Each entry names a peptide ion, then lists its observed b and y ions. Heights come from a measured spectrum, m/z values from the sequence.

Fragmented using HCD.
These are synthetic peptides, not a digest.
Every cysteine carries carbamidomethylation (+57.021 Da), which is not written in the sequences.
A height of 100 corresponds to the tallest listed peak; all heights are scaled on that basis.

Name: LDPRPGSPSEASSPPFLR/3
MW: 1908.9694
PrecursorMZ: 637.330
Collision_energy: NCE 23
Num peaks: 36
175.119 4 y1
229.118 22 b2
266.666 1 y4^2
288.203 1 y2
315.192 42 y5^2
358.708 10 y6^2
402.224 3 y7^2
410.719 1 b8^2
437.743 1 y8^2
454.235 2 b9^2
482.272 5 b4
502.264 1 y9^2
518.757 25 b10^2
532.324 11 y4
545.780 2 y10^2
554.275 41 b11^2
594.306 7 y11^2
597.791 21 b12^2
629.377 100 y5
641.307 22 b13^2
689.833 3 b14^2
714.859 3 y14^2
716.409 35 y6
723.378 13 b7
803.441 46 y7
841.436 50 y16^2
868.436 1 b17^2
874.478 19 y8
898.950 2 y17^2
907.463 4 b9
1003.521 3 y9
1036.506 7 b10
1090.553 1 y10
1107.543 5 b11
1194.575 1 b12
1281.607 6 b13

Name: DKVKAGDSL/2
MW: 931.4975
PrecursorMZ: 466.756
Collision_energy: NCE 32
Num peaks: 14
132.102 40 y1
219.134 35 y2
244.129 31 b2
343.198 20 b3
357.693 7 b7^2
401.209 7 b8^2
409.243 17 y8^2
462.219 11 y5
542.330 4 b5
590.314 51 y6
599.351 8 b6
689.383 100 y7
714.378 18 b7
801.410 22 b8

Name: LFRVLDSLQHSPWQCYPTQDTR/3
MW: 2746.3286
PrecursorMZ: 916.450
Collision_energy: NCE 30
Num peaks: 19
175.119 13 y1
276.167 100 y2
605.341 27 b10^2
648.857 52 b11^2
697.383 15 b12^2
717.353 56 y6
726.322 24 y11^2
744.440 37 b6
769.838 10 y12^2
790.423 8 b13^2
880.416 29 y7
944.556 19 b8
1040.447 33 y8
1072.615 59 b9
1168.505 16 y9
1209.674 19 b10
1296.706 29 b11
1451.637 48 y11
1538.669 16 y12

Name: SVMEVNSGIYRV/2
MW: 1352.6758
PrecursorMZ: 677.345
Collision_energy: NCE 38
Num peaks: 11
187.108 55 b2
274.187 7 y2
318.148 21 b3
437.251 13 y3
447.191 6 b4
607.356 24 y5
694.388 32 y6
808.431 100 y7
907.500 65 y8
1036.542 49 y9
1167.583 52 y10

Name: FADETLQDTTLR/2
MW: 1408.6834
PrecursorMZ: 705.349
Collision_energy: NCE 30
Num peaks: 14
175.119 18 y1
219.113 41 b2
288.203 9 y2
334.140 45 b3
389.251 10 y3
463.182 6 b4
490.298 37 y4
605.325 54 y5
733.384 100 y6
846.468 83 y7
947.516 99 y8
1076.558 37 y9
1191.585 92 y10
1262.622 21 y11

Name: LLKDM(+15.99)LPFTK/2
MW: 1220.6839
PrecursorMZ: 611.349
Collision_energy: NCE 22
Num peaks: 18
147.113 10 y1
227.175 14 b2
248.160 8 y2
355.270 2 b3
395.229 3 y3
470.297 7 b4
492.282 27 y4
498.265 100 y8^2
554.807 28 y9^2
605.366 6 y5
617.333 2 b5
730.417 18 b6
752.401 8 y6
827.470 1 b7
867.428 33 y7
974.538 6 b8
995.523 32 y8
1075.586 7 b9

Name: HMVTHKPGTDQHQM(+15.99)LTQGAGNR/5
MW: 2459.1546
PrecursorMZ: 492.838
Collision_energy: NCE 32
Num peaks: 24
175.119 14 y1
209.114 3 y4^2
269.107 22 b2
289.162 9 y2
303.644 3 b5^2
346.183 76 y3
367.692 53 b6^2
417.220 29 y4
457.219 16 b12^3
469.223 8 b4
474.242 100 y5
499.905 32 b13^3
548.917 65 b14^3
552.766 14 b10^2
586.612 11 b15^3
602.300 20 y6
606.282 13 b5
616.796 6 b11^2
620.294 2 b16^3
685.325 12 b12^2
703.348 2 y7
734.377 14 b6
749.354 3 b13^2
822.872 2 b14^2

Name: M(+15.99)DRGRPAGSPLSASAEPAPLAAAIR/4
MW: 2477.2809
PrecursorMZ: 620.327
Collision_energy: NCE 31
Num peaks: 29
175.119 7 y1
288.203 2 y2
347.835 2 b10^3
356.229 72 y7^2
359.240 3 y3
391.748 2 y8^2
414.540 2 b12^3
430.277 9 y4
438.219 2 b13^3
440.274 19 y9^2
467.230 3 b14^3
472.722 3 b9^2
501.314 25 y5
566.274 3 b17^3
577.790 22 b11^2
614.398 12 y6
621.306 20 b12^2
622.304 4 b19^3
632.293 2 b5
656.825 25 b13^2
700.341 26 b14^2
711.451 78 y7
735.860 54 b15^2
782.488 6 y8
800.381 100 b16^2
800.383 100 b7
879.541 61 y9
884.426 23 b18^2
1008.584 3 y10

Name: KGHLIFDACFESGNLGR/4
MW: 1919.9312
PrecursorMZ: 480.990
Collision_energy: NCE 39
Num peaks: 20
175.119 32 y1
186.124 4 b2
232.140 23 y2
275.179 4 b5^2
323.183 10 b3
345.224 21 y3
406.227 30 b7^2
436.267 21 b4
441.745 23 b8^2
459.267 18 y4
516.289 47 y5
521.761 4 b9^2
549.351 21 b5
603.321 100 y6
696.419 6 b6
732.363 22 y7
811.446 16 b7
879.432 6 y8
882.483 25 b8
1042.514 9 b9

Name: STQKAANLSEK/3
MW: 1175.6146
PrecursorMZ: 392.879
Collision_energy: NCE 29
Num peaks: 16
147.113 100 y1
189.087 20 b2
276.155 29 y2
363.187 35 y3
430.745 47 y8^2
445.241 3 b4
476.271 24 y4
494.775 32 y9^2
516.278 6 b5
545.299 20 y10^2
587.315 5 b6
590.314 16 y5
661.352 15 y6
701.358 6 b7
732.389 33 y7
860.484 36 y8

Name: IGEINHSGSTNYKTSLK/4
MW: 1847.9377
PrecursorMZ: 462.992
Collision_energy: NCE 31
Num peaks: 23
147.113 33 y1
171.113 9 b2
260.197 5 y2
300.155 6 b3
347.229 3 y3
370.221 4 y6^2
427.243 8 y7^2
441.561 8 y12^3
448.277 11 y4
477.766 3 y8^2
479.576 7 y13^3
517.271 16 y14^3
521.282 4 y9^2
549.793 7 y10^2
576.372 8 y5
579.292 100 y16^3
593.309 15 y11^2
661.839 13 y12^2
701.341 4 b13^2
718.860 8 y13^2
739.435 6 y6
775.402 11 y14^2
853.478 3 y7